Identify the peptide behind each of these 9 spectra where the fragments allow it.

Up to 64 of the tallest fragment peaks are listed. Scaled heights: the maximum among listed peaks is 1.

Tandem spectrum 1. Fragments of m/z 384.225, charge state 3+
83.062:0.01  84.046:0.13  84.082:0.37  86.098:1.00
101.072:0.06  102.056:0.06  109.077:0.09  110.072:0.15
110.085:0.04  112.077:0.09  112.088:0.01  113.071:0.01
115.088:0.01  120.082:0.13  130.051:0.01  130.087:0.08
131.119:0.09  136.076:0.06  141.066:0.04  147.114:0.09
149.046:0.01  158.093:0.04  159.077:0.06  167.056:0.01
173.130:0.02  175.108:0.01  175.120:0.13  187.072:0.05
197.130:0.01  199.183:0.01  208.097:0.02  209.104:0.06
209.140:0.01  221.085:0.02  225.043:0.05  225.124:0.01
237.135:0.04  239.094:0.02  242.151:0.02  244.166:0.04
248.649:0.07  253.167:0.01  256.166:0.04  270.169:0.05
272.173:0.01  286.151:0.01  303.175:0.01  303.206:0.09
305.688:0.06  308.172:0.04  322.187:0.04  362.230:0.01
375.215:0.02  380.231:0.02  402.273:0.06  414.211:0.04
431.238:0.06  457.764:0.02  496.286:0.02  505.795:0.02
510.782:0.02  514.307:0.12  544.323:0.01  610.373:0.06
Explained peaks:
* 147.11 = y1
* 303.21 = y2
* 402.27 = y3
* 270.17 = y4++
* 610.37 = y5
* 305.69 = y5++
* 362.23 = y6++
* 242.15 = b2
* 130.09 = y1-NH3
* 510.78 = y9-NH3++
* 225.12 = b2-NH3
* 159.08 = internal GE-CO
* 187.07 = internal GE
* 209.10 = internal AH
* 209.14 = internal HV-CO
* 237.14 = internal HV
* 256.17 = internal VK[+27.9949]
* 308.17 = internal AHV
* 322.19 = internal IAH
* 84.05 = Imm-E-H2O
* 84.08 = Imm-K-NH3
* 86.10 = Imm-L/I
* 101.07 = Imm-Q
* 102.06 = Imm-E
* 110.07 = Imm-H
Possible peptides:
1. LQGEIAHVK[+27.9949]K (80%)
2. LQGEIAHVKK[+27.9949] (10%)
Same sequence; the site is what is uncertain.

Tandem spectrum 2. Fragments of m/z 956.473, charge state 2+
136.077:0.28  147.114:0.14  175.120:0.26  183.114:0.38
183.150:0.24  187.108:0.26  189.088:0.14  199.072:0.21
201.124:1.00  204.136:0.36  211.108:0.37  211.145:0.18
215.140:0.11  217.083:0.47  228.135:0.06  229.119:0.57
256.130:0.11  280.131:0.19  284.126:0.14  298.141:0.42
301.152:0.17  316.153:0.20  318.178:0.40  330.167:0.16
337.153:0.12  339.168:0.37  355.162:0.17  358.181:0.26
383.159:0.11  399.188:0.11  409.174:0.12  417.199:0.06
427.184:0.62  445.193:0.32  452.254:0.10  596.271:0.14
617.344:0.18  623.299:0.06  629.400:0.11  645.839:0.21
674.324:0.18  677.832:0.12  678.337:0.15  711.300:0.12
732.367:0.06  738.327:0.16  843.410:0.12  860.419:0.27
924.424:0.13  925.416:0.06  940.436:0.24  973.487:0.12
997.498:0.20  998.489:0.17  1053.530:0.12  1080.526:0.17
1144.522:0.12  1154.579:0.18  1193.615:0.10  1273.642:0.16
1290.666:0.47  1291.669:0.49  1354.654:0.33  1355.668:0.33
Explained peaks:
* 147.11 = y1
* 204.14 = y2
* 318.18 = y3
* 617.34 = y5
* 732.37 = y6
* 860.42 = y7
* 997.50 = y8
* 1144.52 = y9
* 1354.65 = y11
* 677.83 = y11++
* 229.12 = b2
* 316.15 = b3
* 445.19 = b4
* 187.11 = y2-NH3
* 301.15 = y3-NH3
* 843.41 = y7-NH3
* 1080.53 = y9-CH4SO
* 1193.62 = y10-CH4SO
* 1290.67 = y11-CH4SO
* 645.84 = y11-CH4SO++
* 211.11 = b2-H2O
* 298.14 = b3-H2O
* 427.18 = b4-H2O
* 201.12 = a2
* 417.20 = a4
* 183.15 = internal LP-CO
* 189.09 = internal SE-CO
* 199.07 = internal SE-H2O
* 211.15 = internal LP
* 217.08 = internal SE
* 228.14 = internal LN
* 330.17 = internal SEL
* 358.18 = internal PIM[+15.9949]
* 623.30 = internal PIM[+15.9949]HQ
* 738.33 = internal PIM[+15.9949]HQD
* 678.34 = y11++ iso1
* 1291.67 = y11-CH4SO iso1
* 1355.67 = y11 iso1
Possible peptides:
1. [+42.0106]-SVSELPIM[+15.9949]HQDWLNGK (90%)
Formula: C84H130N22O27S | Monoisotopic mass: 1910.9196 Da | Matched intensity: 70% | Bond coverage: 12 of 15

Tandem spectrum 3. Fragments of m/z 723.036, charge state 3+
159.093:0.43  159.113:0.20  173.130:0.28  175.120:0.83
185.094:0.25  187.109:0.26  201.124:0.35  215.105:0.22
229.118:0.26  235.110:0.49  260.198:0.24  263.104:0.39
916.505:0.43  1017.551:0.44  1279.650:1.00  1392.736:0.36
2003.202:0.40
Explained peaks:
* 175.12 = y1
* 916.51 = y8
* 1017.55 = y9
* 1279.65 = y11
* 1392.74 = y12
* 263.10 = b2
* 235.11 = a2
* 187.11 = internal DV-CO
* 201.12 = internal DL-CO
* 215.11 = internal DV
* 229.12 = internal DL
Possible peptides:
1. FDLGQDVIDFTGH[+15.9949]ALALYR (35%)

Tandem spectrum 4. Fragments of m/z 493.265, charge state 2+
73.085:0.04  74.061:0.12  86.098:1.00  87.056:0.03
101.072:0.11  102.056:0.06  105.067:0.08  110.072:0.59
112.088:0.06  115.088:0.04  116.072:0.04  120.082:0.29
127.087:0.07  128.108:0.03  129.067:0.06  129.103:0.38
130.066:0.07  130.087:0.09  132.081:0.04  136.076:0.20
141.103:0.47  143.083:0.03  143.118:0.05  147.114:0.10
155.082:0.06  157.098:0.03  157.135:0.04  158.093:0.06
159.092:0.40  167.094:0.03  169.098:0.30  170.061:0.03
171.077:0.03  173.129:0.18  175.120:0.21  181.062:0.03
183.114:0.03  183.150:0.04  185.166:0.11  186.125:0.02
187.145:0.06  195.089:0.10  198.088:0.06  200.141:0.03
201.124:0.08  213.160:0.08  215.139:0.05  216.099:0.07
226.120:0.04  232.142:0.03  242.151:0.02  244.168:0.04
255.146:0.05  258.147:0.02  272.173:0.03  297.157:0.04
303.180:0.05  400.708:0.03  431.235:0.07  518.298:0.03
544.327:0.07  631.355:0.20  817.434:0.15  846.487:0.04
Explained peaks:
* 175.12 = y1
* 232.14 = y2
* 303.18 = y3
* 431.24 = y4
* 544.33 = y5
* 631.36 = y6
* 817.43 = y7
* 169.10 = b2
* 158.09 = y1-NH3
* 400.71 = y7-NH3++
* 141.10 = a2
* 129.07 = internal AG
* 173.13 = internal SL-CO
* 183.11 = internal SL-H2O
* 201.12 = internal SL
* 242.15 = internal LQ
* 86.10 = Imm-L/I
* 101.07 = Imm-Q
* 112.09 = Imm-R-NH3
* 159.09 = Imm-W
Possible peptides:
1. PAWSLQAGR (99%)
Formula: C44H68N14O12 | Monoisotopic mass: 984.5141 Da | Matched intensity: 51% | Bond coverage: 7 of 8

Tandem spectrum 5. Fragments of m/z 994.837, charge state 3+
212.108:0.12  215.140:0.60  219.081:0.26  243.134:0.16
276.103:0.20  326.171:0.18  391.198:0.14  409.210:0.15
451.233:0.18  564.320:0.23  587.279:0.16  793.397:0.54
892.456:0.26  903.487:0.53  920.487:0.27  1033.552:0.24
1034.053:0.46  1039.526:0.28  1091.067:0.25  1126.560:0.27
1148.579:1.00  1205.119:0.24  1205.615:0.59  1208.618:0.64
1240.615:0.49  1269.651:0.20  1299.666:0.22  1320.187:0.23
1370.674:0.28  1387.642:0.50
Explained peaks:
* 1033.55 = y17++
* 1091.07 = y18++
* 1148.58 = y19++
* 1205.12 = y20++
* 1269.65 = y21++
* 1320.19 = y22++
* 1370.67 = y23++
* 243.13 = b2
* 326.17 = b3-H2O
* 215.14 = a2
* 1034.05 = y17++ iso1
* 1205.62 = y20++ iso1
Possible peptides:
1. ELTTEIDN[+0.9840]NIEQISSYKSEITELRR (55%)
2. ELTTEIDNNIEQ[+0.9840]ISSYKSEITELRR (20%)
3. ELTTEIDNN[+0.9840]IEQISSYKSEITELRR (5%)
Same sequence; the site is what is uncertain.

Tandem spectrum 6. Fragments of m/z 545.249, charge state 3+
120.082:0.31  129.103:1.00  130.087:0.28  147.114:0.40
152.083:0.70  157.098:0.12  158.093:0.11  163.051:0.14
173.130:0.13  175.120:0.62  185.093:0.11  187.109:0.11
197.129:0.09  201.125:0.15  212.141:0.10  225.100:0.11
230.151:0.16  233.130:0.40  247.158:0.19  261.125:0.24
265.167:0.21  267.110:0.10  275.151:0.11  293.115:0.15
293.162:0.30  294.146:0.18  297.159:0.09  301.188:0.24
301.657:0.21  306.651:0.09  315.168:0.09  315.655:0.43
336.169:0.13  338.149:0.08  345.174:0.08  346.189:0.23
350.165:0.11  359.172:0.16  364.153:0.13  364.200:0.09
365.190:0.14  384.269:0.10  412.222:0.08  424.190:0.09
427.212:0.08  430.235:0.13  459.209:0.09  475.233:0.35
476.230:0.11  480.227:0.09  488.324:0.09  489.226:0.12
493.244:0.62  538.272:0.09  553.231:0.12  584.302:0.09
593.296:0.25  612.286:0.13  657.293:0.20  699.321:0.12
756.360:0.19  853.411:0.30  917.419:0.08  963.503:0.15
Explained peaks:
* 147.11 = y1
* 365.19 = y3
* 657.29 = y5
* 917.42 = y7
* 459.21 = y7++
* 424.19 = y10+++
* 293.16 = b2
* 364.20 = b3
* 493.24 = b4
* 315.66 = b5++
* 359.17 = b6++
* 489.23 = b8++
* 129.10 = y1-H2O
* 130.09 = y1-NH3
* 230.15 = y2-CH4SO
* 301.19 = y3-CH4SO
* 430.24 = y4-CH4SO
* 593.30 = y5-CH4SO
* 756.36 = y6-CH4SO
* 853.41 = y7-CH4SO
* 427.21 = y7-CH4SO++
* 275.15 = b2-H2O
* 346.19 = b3-H2O
* 475.23 = b4-H2O
* 612.29 = b5-H2O
* 306.65 = b5-H2O++
* 699.32 = b6-H2O
* 350.17 = b6-H2O++
* 480.23 = b8-H2O++
* 152.08 = a1
* 265.17 = a2
* 157.10 = internal SP-CO
* 185.09 = internal SP
* 225.10 = internal HS
* 233.13 = internal PY-CO
* 261.13 = internal PY
* 267.11 = internal EH
* 293.12 = internal YE
* 338.15 = internal AEH
* 364.15 = internal YEA
* 553.23 = internal PYYE
Possible peptides:
1. [+42.0106]-HLAEHSPYYEAM[+15.9949]K (90%)
Formula: C73H104N18O23S | Monoisotopic mass: 1632.7242 Da | Matched intensity: 73% | Bond coverage: 8 of 12

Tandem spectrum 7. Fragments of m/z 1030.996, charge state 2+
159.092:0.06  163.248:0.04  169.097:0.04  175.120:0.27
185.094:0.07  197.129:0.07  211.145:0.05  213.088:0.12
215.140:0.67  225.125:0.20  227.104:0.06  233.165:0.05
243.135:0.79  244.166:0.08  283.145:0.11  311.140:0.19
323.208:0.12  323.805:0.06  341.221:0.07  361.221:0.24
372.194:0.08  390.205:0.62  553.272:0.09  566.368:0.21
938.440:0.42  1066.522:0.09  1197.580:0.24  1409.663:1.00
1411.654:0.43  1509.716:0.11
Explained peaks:
* 175.12 = y1
* 361.22 = y3
* 938.44 = y8
* 1197.58 = y10
* 1409.66 = y12
* 243.14 = b2
* 390.21 = b3
* 553.27 = b4
* 225.13 = b2-H2O
* 372.19 = b3-H2O
* 215.14 = a2
* 185.09 = internal PS
* 197.13 = internal VP
* 213.09 = internal PD
* 283.15 = internal FY-CO
* 311.14 = internal FY
Possible peptides:
1. [+42.0106]-SIFYVPDMKPSMFDVSR (85%)
Formula: C94H141N21O27S2 | Monoisotopic mass: 2059.9747 Da | Matched intensity: 78% | Bond coverage: 8 of 16

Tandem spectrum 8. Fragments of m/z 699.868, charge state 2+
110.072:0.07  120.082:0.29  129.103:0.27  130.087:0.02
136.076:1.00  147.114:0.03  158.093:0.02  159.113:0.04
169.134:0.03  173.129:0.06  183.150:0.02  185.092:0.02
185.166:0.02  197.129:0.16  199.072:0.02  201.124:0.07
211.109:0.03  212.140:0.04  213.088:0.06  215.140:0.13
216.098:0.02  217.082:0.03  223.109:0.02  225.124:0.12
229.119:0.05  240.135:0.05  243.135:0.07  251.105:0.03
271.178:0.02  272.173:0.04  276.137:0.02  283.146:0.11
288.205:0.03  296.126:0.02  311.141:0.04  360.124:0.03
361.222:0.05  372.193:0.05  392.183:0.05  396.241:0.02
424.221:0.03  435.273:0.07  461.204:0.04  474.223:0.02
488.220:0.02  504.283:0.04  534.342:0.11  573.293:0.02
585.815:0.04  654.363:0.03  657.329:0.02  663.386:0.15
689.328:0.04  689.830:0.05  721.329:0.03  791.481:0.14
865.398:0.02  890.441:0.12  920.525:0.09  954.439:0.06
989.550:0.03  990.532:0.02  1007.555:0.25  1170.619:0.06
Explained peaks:
* 288.21 = y2
* 435.27 = y3
* 534.34 = y4
* 663.39 = y5
* 791.48 = y6
* 396.24 = y6++
* 920.53 = y7
* 1007.56 = y8
* 504.28 = y8++
* 1170.62 = y9
* 585.82 = y9++
* 229.12 = b2
* 392.18 = b3
* 865.40 = b7
* 158.09 = y1-NH3
* 271.18 = y2-NH3
* 989.55 = y8-H2O
* 990.53 = y8-NH3
* 211.11 = b2-H2O
* 461.20 = b4-H2O
* 474.22 = b8-NH3++
* 201.12 = a2
* 199.07 = internal SE-H2O
* 217.08 = internal SE
* 223.11 = internal YS-CO
* 251.11 = internal YS
* 120.08 = Imm-F
* 136.08 = Imm-Y
Possible peptides:
1. [+27.9949]-SLYSEKEVFIR (80%)
2. S[+27.9949]LYSEKEVFIR (10%)
Same sequence; the site is what is uncertain.

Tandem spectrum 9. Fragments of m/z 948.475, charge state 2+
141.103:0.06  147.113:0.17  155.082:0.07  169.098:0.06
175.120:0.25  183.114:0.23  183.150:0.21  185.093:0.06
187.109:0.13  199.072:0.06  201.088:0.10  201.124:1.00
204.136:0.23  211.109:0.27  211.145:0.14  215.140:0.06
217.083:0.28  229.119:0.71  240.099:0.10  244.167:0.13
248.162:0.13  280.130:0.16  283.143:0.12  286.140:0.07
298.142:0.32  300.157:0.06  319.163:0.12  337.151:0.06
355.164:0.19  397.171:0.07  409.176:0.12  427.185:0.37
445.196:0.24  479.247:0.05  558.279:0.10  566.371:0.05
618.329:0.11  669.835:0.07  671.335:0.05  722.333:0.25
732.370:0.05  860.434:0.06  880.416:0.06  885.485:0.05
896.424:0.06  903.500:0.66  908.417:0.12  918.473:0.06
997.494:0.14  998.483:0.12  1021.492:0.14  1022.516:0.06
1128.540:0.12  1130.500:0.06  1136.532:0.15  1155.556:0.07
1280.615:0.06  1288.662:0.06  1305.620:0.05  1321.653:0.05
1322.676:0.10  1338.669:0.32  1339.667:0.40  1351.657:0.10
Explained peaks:
* 147.11 = y1
* 204.14 = y2
* 732.37 = y6
* 860.43 = y7
* 997.49 = y8
* 1128.54 = y9
* 1338.67 = y11
* 669.84 = y11++
* 229.12 = b2
* 445.20 = b4
* 558.28 = b5
* 187.11 = y2-NH3
* 1321.65 = y11-NH3
* 211.11 = b2-H2O
* 298.14 = b3-H2O
* 427.19 = b4-H2O
* 201.12 = a2
* 183.15 = internal LP-CO
* 199.07 = internal SE-H2O
* 211.15 = internal LP
* 217.08 = internal SE
* 479.25 = internal PIMH
* 722.33 = internal PIMHQD
* 1339.67 = y11 iso1
Possible peptides:
1. [+42.0106]-SVSELPIMHQDWLNGK (85%)
Formula: C84H130N22O26S | Monoisotopic mass: 1894.9247 Da | Matched intensity: 56% | Bond coverage: 9 of 15

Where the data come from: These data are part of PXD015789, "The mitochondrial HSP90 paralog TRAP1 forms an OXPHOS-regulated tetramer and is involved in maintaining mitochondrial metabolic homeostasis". The sample was sourced from Homo sapiens. Protease for the digest: trypsin. For these measurements the instrument was Q Exactive and fragmentation was done by HCD.